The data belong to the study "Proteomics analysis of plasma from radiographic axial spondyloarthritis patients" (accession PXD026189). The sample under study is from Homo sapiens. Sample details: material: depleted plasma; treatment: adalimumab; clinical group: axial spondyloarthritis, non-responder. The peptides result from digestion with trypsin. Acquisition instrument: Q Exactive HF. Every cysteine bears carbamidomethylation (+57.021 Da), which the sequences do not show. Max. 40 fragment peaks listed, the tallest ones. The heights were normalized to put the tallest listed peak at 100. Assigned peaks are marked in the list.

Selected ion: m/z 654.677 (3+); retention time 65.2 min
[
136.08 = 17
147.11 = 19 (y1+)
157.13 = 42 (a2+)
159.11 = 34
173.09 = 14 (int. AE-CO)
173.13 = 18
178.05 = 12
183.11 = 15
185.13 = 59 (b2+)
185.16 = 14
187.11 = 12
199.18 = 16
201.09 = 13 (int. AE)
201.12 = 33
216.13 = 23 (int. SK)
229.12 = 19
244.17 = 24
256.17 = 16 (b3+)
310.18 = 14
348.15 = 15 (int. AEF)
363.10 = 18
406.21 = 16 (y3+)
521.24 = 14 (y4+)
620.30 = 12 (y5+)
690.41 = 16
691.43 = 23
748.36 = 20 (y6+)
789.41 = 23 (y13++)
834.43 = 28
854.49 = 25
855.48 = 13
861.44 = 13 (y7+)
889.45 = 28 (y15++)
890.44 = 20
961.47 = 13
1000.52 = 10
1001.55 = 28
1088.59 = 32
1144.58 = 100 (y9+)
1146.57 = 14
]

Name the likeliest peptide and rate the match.
LAAEFASKPWIQVDMQK
Est. probability: 99%
Alternatives: none